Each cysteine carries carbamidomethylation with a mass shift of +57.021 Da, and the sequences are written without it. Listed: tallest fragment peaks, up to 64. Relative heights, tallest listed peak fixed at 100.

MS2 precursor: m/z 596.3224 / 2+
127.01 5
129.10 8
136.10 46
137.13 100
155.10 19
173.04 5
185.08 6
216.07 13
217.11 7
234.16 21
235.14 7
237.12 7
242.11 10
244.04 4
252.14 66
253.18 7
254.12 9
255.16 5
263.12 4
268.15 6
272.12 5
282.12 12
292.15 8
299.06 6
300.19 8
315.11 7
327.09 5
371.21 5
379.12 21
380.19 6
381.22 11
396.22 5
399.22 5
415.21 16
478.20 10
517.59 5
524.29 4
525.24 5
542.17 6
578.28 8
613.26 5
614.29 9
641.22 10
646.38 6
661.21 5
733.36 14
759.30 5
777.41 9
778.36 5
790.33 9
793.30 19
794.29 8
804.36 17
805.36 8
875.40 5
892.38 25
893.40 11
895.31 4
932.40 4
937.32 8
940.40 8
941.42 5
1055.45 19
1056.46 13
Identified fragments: y1 +K[Label:13C(6)15N(2)] = 155.10, y2 +P = 252.14, y3 +Y = 415.21, y4 +Y = 578.28, y6 +SQ = 793.30, y7 +V = 892.38, y8 +Y = 1055.45, b2 +K[Label:13C(6)15N(2)]Y = 300.19, b3 +V = 399.22, b5 +SQ = 614.29, b6 +Y = 777.41, b7 +Y = 940.40, y1-H2O = 137.13, y2-H2O = 234.16, y7-NH3 = 875.40, b2-H2O = 282.12, b3-H2O = 381.22, b6-H2O = 759.30, a2 = 272.12, a3 = 371.21, immonium Y = 136.10, b6 13C = 778.36, y6 13C = 794.29, y7 13C = 893.40, b7 13C = 941.42, y8 13C = 1056.46
Top candidate: K[Label:13C(6)15N(2)]YVSQYYPK[Label:13C(6)15N(2)] [99%]
Intensity explained: 62%
Protein's organism: Homo sapiens

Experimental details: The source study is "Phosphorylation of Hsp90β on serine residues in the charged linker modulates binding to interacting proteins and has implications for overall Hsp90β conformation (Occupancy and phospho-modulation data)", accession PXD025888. The sample was prepared from Homo sapiens. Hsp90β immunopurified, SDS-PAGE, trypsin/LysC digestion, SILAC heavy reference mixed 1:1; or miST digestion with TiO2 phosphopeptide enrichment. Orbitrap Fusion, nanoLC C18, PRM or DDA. Mass spectrometer: Orbitrap Fusion. Expect fragment mass errors of up to 0.5 m/z.